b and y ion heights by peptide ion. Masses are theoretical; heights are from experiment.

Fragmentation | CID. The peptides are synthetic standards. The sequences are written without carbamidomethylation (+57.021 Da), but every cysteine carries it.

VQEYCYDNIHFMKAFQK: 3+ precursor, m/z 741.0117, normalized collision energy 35
1541.757 1 y12
1378.694 1 y11
1322.547 1 b10
1263.667 1 y10
1185.488 1 b9
1149.624 1 y9
1072.404 1 b8
1036.540 1 y8
997.450 100 y15++
973.932 1 b15++
958.361 1 b7
932.929 35 y14++
900.398 1 b14++
899.481 1 y7
864.879 1 b13++
851.397 15 y13++
843.334 1 b6
800.832 1 b12++
771.382 3 y12++
752.412 1 y6
689.850 2 y11++
680.271 1 b5
661.777 1 b10++
632.337 4 y10++
621.372 1 y5
575.315 1 y9++
520.240 2 b4
518.773 1 y8++
493.277 1 y4
450.244 1 y7++
422.240 1 y3
357.177 5 b3
311.190 1 y5++
275.171 1 y2
247.142 1 y4++
228.134 4 b2

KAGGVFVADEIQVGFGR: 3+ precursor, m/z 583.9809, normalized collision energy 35
1337.685 1 y12
1215.637 1 b12
1091.548 1 y10
1087.578 9 b11
1020.511 2 y9
974.494 14 b10
905.484 2 y8
845.452 3 b9
811.420 2 y16++
788.412 5 b16++
776.441 10 y7
775.902 2 y15++
759.901 17 b15++
747.391 1 y14++
730.425 4 b8
686.367 26 b14++
669.346 3 y12++
663.357 39 y6
659.388 14 b7
657.856 52 b13++
608.322 25 b12++
560.319 5 b6
546.278 3 y10++
544.293 23 b11++
535.299 48 y5
510.759 4 y9++
487.751 12 b10++
453.246 3 y8++
436.230 100 y4
423.229 2 b9++
413.251 10 b5
388.724 6 y7++
379.209 25 y3
365.716 2 b8++
332.182 7 y6++
330.197 1 b7++
314.182 1 b4
268.153 1 y5++
257.161 1 b3
232.140 8 y2
207.129 1 b5++
200.139 1 b2
190.108 1 y3++
175.119 1 y1

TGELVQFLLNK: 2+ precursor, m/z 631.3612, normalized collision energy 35
1160.667 1 y10
1115.609 10 b10
1103.646 5 y9
1001.567 33 b9
974.603 31 y8
888.483 33 b8
861.519 66 y7
775.398 14 b7
762.451 100 y6
634.392 9 y5
628.330 1 b6
580.837 2 y10++
552.327 7 y9++
500.271 37 b5
487.805 25 y8++
487.324 25 y4
431.263 1 y7++
401.203 24 b4
381.729 1 y6++
374.240 37 y3
317.700 1 y5++
288.119 17 b3
261.156 20 y2

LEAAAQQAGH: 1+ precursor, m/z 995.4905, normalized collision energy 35
882.406 8 y9
840.421 66 b9
783.400 52 b8
753.364 100 y8
712.362 49 b7
682.327 34 y7
611.290 48 y6
584.304 30 b6
540.253 13 y5
456.245 10 b5
412.194 19 y4
385.208 7 b4
314.171 5 b3
284.135 1 y3

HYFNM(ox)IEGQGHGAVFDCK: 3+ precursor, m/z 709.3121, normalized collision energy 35
1417.653 1 y13
1330.563 1 b11
1304.569 1 y12
1193.504 3 b10
1175.526 9 y11
1136.483 2 b9
1118.505 1 y10
1008.424 1 b8
990.446 16 y9
990.412 16 b17++
951.403 8 b7
933.425 4 y8
913.403 60 y16++
910.396 100 b16++
852.883 7 b15++
839.869 10 y15++
822.360 5 b6
796.366 14 y7
782.848 2 y14++
779.349 7 b14++
739.344 5 y6
729.815 8 b13++
709.330 1 y13++
694.296 18 b12++
668.307 11 y5
665.785 19 b11++
652.788 15 y12++
597.256 2 b10++
588.267 14 y11++
569.239 15 y4
562.241 35 b4
559.756 3 y10++
504.716 1 b8++
476.205 3 b7++
467.216 6 y8++
448.198 6 b3
422.170 3 y3
370.176 1 y6++
355.142 3 b5++
334.657 1 y5++
307.143 30 y2
301.130 14 b2
285.123 1 y4++
211.589 1 y3++